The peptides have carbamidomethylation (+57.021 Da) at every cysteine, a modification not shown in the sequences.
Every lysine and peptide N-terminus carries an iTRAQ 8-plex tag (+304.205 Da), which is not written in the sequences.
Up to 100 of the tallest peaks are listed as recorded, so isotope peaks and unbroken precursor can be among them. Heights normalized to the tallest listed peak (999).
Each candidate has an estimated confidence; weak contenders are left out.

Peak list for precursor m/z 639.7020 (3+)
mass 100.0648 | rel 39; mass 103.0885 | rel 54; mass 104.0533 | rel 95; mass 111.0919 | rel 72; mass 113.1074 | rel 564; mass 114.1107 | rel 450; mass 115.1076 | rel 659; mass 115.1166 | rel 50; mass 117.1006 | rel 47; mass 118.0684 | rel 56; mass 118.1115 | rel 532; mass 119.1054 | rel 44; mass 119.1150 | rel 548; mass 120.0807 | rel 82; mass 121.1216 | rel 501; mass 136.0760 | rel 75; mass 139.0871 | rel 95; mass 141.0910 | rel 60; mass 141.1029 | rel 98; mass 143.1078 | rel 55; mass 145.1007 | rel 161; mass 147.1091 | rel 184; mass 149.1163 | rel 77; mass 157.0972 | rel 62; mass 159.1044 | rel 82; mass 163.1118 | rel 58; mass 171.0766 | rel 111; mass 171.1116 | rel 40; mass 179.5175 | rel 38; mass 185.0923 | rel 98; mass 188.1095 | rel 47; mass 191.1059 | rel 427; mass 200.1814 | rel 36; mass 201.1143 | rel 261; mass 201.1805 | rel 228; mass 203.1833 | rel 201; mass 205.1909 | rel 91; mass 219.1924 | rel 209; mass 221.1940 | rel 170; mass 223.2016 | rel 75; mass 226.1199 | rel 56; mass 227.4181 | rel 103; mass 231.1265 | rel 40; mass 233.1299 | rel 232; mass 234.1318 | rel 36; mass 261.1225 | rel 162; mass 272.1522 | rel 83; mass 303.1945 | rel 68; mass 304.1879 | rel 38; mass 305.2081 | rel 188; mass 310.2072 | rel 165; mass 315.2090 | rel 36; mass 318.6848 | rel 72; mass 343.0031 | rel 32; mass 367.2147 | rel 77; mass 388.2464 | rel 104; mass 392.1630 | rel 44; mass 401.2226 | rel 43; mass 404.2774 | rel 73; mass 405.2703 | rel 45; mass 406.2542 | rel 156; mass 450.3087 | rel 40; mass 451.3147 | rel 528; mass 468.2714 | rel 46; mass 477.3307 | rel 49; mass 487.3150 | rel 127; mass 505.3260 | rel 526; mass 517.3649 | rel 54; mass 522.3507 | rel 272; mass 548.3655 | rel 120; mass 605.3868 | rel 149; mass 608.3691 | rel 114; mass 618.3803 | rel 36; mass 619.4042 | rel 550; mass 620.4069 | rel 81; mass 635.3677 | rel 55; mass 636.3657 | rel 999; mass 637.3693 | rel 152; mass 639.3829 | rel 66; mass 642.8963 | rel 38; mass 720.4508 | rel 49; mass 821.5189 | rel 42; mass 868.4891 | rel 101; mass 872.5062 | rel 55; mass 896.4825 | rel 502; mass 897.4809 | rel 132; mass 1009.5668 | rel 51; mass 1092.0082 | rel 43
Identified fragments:
y1: 451.3147
y2: 522.3507
y3: 619.4042
y3^2: 310.2072
y4: 720.4508
b1: 406.2542
b2: 505.3260
b3: 636.3657
b5: 896.4825
b6: 1009.5668
b2-H2O: 487.3150
a2: 477.3307
a3: 608.3691
a5: 868.4891
PY internal: 261.1225
MPY internal: 392.1630
Imm-M: 104.0533
Imm-Y: 136.0760
reporter: 113.1074
reporter: 114.1107
reporter: 115.1076
reporter: 115.1166
reporter: 118.1115
reporter: 119.1054
reporter: 119.1150
reporter: 121.1216
y3 13C: 620.4069
b3 13C: 637.3693
b5 13C: 897.4809
Likeliest peptide: TVMPYISTTPAK
Confidence: very strong
Modified residues: only the fixed ones; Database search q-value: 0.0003; Observed mass: 1916.084 Da

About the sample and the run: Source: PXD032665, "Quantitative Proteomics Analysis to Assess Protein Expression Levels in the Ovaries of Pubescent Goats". Source organism: Capra hircus. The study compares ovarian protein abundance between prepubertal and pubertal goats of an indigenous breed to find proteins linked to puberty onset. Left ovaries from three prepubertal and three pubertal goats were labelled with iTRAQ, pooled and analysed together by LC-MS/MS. enzyme=trypsin. Measured on Q Exactive HF.